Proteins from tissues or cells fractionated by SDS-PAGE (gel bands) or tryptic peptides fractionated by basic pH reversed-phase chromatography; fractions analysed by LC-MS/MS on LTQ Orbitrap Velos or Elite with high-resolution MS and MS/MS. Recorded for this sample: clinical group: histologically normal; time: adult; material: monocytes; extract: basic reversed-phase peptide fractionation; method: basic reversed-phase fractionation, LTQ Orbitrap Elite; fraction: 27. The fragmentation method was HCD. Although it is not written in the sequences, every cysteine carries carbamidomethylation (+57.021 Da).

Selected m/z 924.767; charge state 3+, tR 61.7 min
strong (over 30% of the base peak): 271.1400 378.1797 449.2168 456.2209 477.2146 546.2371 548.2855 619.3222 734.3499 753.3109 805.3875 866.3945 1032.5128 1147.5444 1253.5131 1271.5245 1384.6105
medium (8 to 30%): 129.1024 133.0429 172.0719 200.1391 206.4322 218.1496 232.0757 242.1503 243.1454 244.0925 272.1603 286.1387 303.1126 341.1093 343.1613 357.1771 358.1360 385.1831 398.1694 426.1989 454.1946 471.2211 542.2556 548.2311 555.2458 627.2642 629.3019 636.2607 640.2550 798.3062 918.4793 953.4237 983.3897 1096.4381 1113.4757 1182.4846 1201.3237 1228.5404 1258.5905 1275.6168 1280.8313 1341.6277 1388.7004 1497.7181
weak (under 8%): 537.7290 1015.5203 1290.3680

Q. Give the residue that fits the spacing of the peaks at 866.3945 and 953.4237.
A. The separation is 87.0292, consistent with serine (S) at residue mass 87.0320.

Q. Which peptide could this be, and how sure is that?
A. [Carbamyl]-GAVNACHLSCSALLQDNIADAVACAK
Certainty: almost certain
Could also be: none

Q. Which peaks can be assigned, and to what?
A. 129.1024: y1-H2O, 133.0429: Imm-C(cam), 172.0719: b2, 200.1391: y2-H2O, 218.1496: y2, 232.0757: int AC, 242.1503: int LQ, 243.1454: a3, 244.0925: int QD, 271.1400: b3, 272.1603: int SAL, 286.1387: int DAV, 303.1126: int ACA, 343.1613: int DNI, 357.1771: int LQD, 358.1360: int QDN, 378.1797: y3, 385.1831: b4, 449.2168: y4, 456.2209: b5, 471.2211: int LQDN, 477.2146: b9++, 548.2311: b10-H2O++, 548.2855: y5, 619.3222: y6, 627.2642: b12-H2O++, 629.3019: y12-H2O++, 636.2607: b12++, 734.3499: y7, 753.3109: b7, 805.3875: y8, 866.3945: b8, 918.4793: y9, 953.4237: b9, 1032.5128: y10, 1096.4381: b10-NH3, 1147.5444: y11, 1182.4846: b11-H2O, 1253.5131: b12-H2O, 1271.5245: b12, 1384.6105: b13

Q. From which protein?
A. Lysozyme C (LYZ, P61626), residues 90 to 115.

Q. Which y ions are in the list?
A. y2, y3, y4, y5, y6, y7, y8, y9, y10 and y11.

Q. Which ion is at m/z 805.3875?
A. It is y8 at m/z 805.3875: the last 8 residues (ADAVACAK), charge 1+.